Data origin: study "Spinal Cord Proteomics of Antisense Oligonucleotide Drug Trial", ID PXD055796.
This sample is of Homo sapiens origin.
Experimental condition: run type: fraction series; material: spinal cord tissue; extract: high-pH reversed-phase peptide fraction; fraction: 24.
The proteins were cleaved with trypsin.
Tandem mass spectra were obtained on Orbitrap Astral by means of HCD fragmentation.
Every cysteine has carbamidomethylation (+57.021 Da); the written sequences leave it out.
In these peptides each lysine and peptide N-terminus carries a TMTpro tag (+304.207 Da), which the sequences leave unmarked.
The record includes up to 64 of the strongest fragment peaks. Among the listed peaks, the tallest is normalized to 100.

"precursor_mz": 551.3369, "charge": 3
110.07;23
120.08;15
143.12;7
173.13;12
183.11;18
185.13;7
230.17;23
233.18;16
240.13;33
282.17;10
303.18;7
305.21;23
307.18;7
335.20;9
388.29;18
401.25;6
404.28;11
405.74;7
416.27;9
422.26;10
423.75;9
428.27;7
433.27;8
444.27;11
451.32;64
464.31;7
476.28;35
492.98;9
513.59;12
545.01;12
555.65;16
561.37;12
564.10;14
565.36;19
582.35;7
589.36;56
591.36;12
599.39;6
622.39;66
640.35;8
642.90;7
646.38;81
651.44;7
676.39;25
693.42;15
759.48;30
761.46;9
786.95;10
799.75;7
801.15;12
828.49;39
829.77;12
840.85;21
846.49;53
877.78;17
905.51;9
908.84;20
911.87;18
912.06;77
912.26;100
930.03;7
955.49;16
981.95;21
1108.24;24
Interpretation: NGLGLSLAGNK 99%
PTMs: only the fixed ones
Elemental formula: C60[13C]14H128N16[15N]4O21
Precursor error: -1.5 ppm
Intensity explained: 40%
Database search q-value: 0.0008
Source protein: InaD-like protein (PATJ, Q8NI35)
Species: Homo sapiens
Order taken from the database: N1-G2
Annotation: 646.38 (b(4)); 622.39 (y(3)); 451.32 (y(1)); 589.36 (b(3)); 846.49 (b(6)); 828.49 (b(6)-H2O); 476.28 (b(2)); 759.48 (b(5)); 676.39 (y(4)-NH3); 305.21 (intact tag); 565.36 (y(2)); 693.42 (y(4)); 561.37 (a(3)); 303.18 (y(3)-NH3^2)